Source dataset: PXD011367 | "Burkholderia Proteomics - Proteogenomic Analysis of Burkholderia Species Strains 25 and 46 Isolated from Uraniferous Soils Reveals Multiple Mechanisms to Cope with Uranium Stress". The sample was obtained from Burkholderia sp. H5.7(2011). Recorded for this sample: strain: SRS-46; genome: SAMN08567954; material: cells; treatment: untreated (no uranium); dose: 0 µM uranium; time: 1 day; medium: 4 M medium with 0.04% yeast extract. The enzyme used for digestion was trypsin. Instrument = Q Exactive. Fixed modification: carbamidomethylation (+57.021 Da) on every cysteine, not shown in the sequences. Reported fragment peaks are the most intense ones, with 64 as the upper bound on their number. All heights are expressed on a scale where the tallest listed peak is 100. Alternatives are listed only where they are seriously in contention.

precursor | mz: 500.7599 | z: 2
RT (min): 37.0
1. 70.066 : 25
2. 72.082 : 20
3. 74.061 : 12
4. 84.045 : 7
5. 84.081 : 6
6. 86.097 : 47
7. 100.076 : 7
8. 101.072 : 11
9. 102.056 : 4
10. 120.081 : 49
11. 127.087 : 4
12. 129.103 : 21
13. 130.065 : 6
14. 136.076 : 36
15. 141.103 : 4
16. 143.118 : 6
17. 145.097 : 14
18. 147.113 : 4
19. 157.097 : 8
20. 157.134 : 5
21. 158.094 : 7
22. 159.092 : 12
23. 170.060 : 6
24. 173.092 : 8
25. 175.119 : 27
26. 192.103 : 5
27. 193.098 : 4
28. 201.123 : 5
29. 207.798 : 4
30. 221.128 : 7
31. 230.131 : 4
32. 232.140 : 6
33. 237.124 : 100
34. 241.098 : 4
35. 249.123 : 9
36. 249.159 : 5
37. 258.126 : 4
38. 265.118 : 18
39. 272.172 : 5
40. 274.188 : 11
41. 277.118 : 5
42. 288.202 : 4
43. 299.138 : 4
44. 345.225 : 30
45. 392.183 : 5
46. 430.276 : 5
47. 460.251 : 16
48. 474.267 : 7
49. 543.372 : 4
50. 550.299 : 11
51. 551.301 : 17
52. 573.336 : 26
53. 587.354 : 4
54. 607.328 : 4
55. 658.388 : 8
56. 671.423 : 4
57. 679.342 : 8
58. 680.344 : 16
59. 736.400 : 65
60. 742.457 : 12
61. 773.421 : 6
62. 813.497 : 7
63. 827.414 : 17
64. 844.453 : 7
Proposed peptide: TYYLDLGR
Probability: 99%
Mods: none | Monoisotopic mass: 999.5025 Da | Precursor error: +2.7 ppm | Intensity explained: 47% | Backbone bonds with an ion: 6 of 7 | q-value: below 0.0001 | Stretches of unproven order: T1-Y2
Labelled peaks:
74.061: a1
86.097: immonium L/I
136.076: immonium Y
158.094: y1-NH3
175.119: y1
232.140: y2
237.124: a2
265.118: b2
345.225: y3
392.183: int(YLD)
460.251: y4
573.336: y5
736.400: y6